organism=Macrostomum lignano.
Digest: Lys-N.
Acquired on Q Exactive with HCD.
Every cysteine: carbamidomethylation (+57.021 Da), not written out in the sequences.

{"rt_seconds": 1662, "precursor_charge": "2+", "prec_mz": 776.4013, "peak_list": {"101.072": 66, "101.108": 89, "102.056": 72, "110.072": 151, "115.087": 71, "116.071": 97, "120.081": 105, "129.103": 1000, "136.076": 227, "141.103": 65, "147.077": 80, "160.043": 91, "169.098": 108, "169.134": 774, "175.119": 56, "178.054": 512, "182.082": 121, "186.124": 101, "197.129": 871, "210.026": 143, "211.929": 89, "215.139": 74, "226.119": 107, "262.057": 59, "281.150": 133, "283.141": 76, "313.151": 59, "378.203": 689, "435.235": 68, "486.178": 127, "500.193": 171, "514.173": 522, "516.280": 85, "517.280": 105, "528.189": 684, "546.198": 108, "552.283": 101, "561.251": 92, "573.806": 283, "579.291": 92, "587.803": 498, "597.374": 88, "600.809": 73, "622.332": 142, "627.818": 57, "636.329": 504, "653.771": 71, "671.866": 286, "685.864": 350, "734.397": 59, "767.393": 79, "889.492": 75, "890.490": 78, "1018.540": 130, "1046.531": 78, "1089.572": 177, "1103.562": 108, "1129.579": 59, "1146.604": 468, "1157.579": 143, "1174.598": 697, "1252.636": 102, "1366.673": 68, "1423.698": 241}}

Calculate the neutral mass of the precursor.
1550.788 Da. Working: subtract the proton mass 1.00728 from the m/z, then multiply by 2.

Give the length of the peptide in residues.
15 residues long.

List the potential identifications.
* KGNYAERVGAGAPVY: 0.99

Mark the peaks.
a1 at 101.108, imm E at 102.056, imm Y at 136.076, b2-NH3 at 169.098, y1 at 182.082, b2 at 186.124, int GAP at 226.119, y2 at 281.150, b3-NH3 at 283.141, y3 at 378.203, b11++ at 552.283, b12-NH3++ at 579.291, b12++ at 587.803, b13-NH3++ at 627.818, b13++ at 636.329, b14++ at 685.864, prec-H2O++ at 767.393, y9 at 889.492, y9 M+1 at 890.490, y10 at 1018.540, b10 at 1046.531, y11 at 1089.572, b11 at 1103.562, a12 at 1146.604, b12-NH3 at 1157.579, b12 at 1174.598, y12 at 1252.636, y13 at 1366.673, y14 at 1423.698